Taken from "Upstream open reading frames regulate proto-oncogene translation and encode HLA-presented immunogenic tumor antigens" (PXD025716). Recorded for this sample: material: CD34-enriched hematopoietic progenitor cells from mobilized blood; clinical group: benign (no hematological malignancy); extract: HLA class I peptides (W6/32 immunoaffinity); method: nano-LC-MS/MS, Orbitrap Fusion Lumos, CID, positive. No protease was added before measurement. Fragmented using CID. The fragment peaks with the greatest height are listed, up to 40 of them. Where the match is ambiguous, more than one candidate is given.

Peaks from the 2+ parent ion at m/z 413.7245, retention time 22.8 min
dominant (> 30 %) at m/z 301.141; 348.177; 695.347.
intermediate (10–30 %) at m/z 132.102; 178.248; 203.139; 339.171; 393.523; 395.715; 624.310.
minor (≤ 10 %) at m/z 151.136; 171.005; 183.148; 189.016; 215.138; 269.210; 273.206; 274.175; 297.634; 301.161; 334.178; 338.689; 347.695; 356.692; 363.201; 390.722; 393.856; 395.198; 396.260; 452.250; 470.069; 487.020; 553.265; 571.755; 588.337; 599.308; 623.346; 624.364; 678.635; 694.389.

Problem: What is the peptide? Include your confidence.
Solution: THVGSAAAL
Probability: 99%

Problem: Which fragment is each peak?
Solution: 132.10 [y1], 203.14 [y2], 274.18 [y3], 339.17 [b8-H2O(2+)], 348.18 [b8(2+)], 363.20 [y8(2+)], 588.34 [y7], 624.31 [b7], 695.35 [b8]

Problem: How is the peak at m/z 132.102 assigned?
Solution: Identity of m/z 132.102: y1 - the last residue (L), charge 1+.

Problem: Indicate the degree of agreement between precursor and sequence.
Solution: Calculated m/z 413.7245 implies an error of 0.0 ppm.

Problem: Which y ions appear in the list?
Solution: y1, y2, y3, y7 and y8.